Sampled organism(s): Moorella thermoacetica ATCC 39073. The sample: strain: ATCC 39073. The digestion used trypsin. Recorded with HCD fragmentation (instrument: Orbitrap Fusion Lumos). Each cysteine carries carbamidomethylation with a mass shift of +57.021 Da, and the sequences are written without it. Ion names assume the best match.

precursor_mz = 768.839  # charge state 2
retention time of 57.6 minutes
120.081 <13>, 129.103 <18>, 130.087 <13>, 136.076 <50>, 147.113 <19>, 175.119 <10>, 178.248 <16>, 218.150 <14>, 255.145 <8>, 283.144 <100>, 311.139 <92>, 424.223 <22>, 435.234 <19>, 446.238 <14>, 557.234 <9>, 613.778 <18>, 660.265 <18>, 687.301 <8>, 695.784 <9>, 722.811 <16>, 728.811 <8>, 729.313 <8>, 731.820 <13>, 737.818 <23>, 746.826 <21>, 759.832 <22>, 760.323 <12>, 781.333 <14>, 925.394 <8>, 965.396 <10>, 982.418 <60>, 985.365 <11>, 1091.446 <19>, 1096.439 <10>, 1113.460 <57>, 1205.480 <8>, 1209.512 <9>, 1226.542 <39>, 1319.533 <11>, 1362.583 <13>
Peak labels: 147.11 = y1; 218.15 = y2; 446.24 = y4; 925.39 = y9; 982.42 = y10; 1113.46 = y11; 557.23 = y11²⁺; 1226.54 = y12; 613.78 = y12²⁺; 311.14 = b2; 424.22 = b3; 1091.45 = b10; 1205.48 = b11; 1319.53 = b12; 129.10 = y1-H2O; 130.09 = y1-NH3; 965.40 = y10-NH3; 1096.44 = y11-NH3; 1209.51 = y12-NH3; 283.14 = a2; 759.83 = parent-H2O²⁺; 760.32 = parent-NH3²⁺; 120.08 = imm(F); 136.08 = imm(Y)
Possible identities:
1) YFLMGGSPTDNNAK + a sodium ion in place of a proton (+21.982 Da) (site open) | fairly high, 90%
From protein: D-xylose-binding periplasmic protein (Moth_2022, Q2RGX1) | Organism: Moorella thermoacetica | Observed mass: 1535.663 Da